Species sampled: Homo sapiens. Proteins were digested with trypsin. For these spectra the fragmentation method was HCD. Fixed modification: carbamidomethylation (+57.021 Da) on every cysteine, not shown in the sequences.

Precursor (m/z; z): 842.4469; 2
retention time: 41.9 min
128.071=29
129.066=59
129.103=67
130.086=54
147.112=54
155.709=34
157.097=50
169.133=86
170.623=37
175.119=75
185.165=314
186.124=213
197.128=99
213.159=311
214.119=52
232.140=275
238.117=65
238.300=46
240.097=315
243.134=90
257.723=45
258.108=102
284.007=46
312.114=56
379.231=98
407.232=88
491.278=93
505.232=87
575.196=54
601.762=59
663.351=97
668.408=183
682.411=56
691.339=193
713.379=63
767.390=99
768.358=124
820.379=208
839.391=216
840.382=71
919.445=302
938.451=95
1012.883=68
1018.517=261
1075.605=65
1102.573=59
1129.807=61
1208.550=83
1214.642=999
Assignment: VLEQPVVVQ(deam)SVGTDGR, confident
Mods: deamidation on Q9
Share of listed intensity explained: 60%
Backbone bonds with an ion: 9 of 15
Source protein: Large ribosomal subunit protein mL37 (MRPL37, Q9BZE1)
Order not shown by the fragments: V1-L2, E3-Q4, P5-V6, S10-V11, G12-D14
Fragment annotation: 1214.642: y12, 240.097: int EQ-H2O, 185.165: a2, 213.159: b2, 919.445: y9, 232.140: y2, 1018.517: y10, 820.379: y8, 691.339: y7, 258.108: int EQ, 197.128: int PV, 243.134: int LE, 505.232: y5, 169.133: int PV-CO, 175.119: y1, 129.103: int VG-CO, 157.097: int VG